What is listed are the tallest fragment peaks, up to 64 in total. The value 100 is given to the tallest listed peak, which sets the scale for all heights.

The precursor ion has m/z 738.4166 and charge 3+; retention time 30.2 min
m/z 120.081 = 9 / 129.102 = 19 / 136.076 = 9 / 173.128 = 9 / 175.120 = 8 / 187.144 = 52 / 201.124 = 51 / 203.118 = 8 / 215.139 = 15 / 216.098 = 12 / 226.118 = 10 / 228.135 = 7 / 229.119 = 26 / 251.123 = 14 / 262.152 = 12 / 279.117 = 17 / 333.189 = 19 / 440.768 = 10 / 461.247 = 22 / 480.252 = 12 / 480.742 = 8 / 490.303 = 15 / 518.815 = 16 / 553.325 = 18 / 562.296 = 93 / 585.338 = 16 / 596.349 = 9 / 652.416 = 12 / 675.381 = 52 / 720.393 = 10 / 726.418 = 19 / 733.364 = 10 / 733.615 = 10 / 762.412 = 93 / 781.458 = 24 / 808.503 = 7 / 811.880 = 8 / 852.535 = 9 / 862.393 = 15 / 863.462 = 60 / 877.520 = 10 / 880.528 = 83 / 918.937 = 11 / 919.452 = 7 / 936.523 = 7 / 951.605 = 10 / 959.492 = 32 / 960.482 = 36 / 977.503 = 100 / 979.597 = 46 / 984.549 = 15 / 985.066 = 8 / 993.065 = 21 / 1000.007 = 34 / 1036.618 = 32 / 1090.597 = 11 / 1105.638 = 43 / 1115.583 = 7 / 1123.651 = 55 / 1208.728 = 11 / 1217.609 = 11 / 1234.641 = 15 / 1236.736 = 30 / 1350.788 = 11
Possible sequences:
1) DILSRPVVVGSLNTSITQASR [0.99]
Formula: C94H165N29O32 | Calculated monoisotopic mass: 2212.2175 Da | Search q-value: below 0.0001 | Source protein: CBS domain-containing protein (MMP1359, Q6LXJ1) | Residues: 392-412 | Organism: Methanococcus maripaludis | Observed mass: 2212.228 Da | Stretches of unproven order: D1-I2, S4-R5, P6-V7
Fragment ions: y1+ 175.120; int IT-CO 187.144; a2+ 201.124; int IT 215.139; int NT 216.098; int LN 228.135; b2+ 229.119; y2+ 262.152; y3+ 333.189; b8++ 440.768; y4+ 461.247; y9-H2O++ 480.252; y9-NH3++ 480.742; b9++ 490.303; b10++ 518.815; b11-H2O++ 553.325; y5+ 562.296; b5+ 585.338; y6+ 675.381; b14++ 726.418; y7+ 762.412; b7+ 781.458; a8+ 852.535; y8+ 863.462; b8+ 880.528; y18++ 936.523; a9+ 951.605; y9-H2O+ 959.492; y9-NH3+ 960.482; y9+ 977.503; b9+ 979.597; y19-NH3++ 984.549; y19++ 993.065; b10+ 1036.618; y10+ 1090.597; b11-H2O+ 1105.638; b11+ 1123.651; y12-NH3+ 1217.609; y12+ 1234.641; b12+ 1236.736; b13+ 1350.788

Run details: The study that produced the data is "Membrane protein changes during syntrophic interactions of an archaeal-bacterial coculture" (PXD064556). The study's record names Nitratidesulfovibrio vulgaris str. Hildenborough and Methanococcus maripaludis S2. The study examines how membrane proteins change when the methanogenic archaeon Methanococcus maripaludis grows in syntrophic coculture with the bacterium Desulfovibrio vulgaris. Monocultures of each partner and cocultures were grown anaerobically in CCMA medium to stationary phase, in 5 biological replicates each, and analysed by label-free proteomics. Experimental condition: treatment: monoculture; material: whole cells; medium: CCMA medium, anaerobic, 37 °C; time: stationary phase. enzyme=trypsin. The fragmentation method was HCD, and the measurements were made on Orbitrap Exploris 480.